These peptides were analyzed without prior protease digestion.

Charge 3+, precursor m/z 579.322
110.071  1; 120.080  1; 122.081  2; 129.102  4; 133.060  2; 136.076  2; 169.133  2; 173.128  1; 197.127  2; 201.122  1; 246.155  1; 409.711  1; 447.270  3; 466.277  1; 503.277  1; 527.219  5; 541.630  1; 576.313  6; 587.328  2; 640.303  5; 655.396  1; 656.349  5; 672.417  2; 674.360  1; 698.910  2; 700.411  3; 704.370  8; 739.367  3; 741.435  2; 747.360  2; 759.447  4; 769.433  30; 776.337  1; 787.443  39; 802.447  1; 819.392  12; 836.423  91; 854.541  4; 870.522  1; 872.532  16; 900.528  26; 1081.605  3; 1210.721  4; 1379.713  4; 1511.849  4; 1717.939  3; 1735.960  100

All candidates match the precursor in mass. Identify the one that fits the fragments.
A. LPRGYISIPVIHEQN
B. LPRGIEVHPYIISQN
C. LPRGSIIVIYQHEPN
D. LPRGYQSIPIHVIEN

It's A: LPRGYISIPVIHEQN.

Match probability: 0.99
Peak labels: 133.06 y(1) | 527.22 y(4) | 640.30 y(5) | 739.37 y(6) | 836.42 y(7) | 587.33 b(5) | 700.41 b(6) | 787.44 b(7) | 900.53 b(8) | 802.45 b(14)^2+ | 819.39 y(7)-NH3 | 409.71 y(7)-H2O^2+ | 769.43 b(7)-H2O | 672.42 a(6) | 759.45 a(7) | 872.53 a(8) | 169.13 int PV-CO | 173.13 int IS-CO | 197.13 int PV | 201.12 int IS | 447.27 int PVIH | 576.31 int PVIHE | 674.36 int PRGYIS | 704.37 int PVIHEQ | 110.07 imm(H) | 136.08 imm(Y)